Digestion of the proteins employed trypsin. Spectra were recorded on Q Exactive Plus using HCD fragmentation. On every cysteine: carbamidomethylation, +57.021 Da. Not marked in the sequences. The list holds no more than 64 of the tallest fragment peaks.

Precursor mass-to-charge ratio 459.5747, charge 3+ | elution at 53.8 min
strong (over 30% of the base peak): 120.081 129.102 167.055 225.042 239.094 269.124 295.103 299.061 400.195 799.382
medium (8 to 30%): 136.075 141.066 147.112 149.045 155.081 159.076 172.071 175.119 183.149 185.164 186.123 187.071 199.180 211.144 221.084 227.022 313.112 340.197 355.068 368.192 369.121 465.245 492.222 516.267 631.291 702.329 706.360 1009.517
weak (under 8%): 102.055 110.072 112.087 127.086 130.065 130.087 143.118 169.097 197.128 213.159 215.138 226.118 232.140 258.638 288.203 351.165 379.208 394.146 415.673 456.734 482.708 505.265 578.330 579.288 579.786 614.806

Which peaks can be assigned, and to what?
y1 +R = 175.119, y3 +GF = 379.208, y4 +H = 516.267, y4(2+) = 258.638, y5 +D = 631.291, y6 +A = 702.329, y7 +P = 799.382, y7(2+) = 400.195, y8(2+) +L = 456.734, y9 +P = 1009.517, y9(2+) = 505.265, b2 +PG = 155.081, b3 +N = 269.124, b4 +V = 368.192, b5 +P = 465.245, b6 +L = 578.330, b4-17 = 351.165, a2 = 127.086, a4 = 340.197, immonium H = 110.072, immonium R-17 = 112.087, immonium F = 120.081

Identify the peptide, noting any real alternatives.
- PGNVPLPADHGFR (99%)

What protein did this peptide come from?
Probable bifunctional methylthioribulose-1-phosphate dehydratase/enolase-phosphatase E1 (Mp_7g11240, A0AAF6BYC7), residues 542 to 554 (not unique: other genes encoding it, 1).

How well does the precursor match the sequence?
+1.9 ppm, based on a calculated m/z of 459.5738.

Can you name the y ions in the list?
y1, y3, y4, y5, y6, y7, y8 and y9.